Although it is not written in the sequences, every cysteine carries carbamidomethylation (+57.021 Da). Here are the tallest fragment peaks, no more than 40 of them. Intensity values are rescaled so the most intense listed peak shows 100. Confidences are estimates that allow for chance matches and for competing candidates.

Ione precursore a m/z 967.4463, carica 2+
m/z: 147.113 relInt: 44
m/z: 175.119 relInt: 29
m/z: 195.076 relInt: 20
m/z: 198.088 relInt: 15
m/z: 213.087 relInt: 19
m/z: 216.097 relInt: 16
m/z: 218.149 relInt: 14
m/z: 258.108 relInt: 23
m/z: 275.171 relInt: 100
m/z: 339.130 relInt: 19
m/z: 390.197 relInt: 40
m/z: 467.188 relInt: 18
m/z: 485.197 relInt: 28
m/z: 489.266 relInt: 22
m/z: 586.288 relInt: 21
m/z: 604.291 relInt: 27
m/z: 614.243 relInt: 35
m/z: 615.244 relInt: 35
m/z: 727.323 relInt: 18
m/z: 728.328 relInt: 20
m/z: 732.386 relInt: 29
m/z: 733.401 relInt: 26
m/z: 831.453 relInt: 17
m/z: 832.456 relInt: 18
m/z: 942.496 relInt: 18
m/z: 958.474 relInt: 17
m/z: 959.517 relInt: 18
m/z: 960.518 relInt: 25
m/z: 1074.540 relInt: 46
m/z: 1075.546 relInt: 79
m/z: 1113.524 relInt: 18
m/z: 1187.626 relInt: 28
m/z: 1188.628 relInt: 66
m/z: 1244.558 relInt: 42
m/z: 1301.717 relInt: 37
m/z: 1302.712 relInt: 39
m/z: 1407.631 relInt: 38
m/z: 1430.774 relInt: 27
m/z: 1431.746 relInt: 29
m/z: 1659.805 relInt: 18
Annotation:
175.119	y1
390.197	b3
1113.524	y9
1244.558	y10
1407.631	y11
Shortlist:
- FLEHYMEEYAAFVER: high
PTMs: none
Monoisotopic mass: 1932.8716 Da
Precursor error: +3.3 ppm
Order taken from the database: F1-E3, E7-E14

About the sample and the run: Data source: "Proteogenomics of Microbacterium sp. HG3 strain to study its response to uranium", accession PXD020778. Taxon: Microbacterium sp. Sample details: strain: HG3. The sample was digested using trypsin. Analysis was carried out on Q Exactive HF.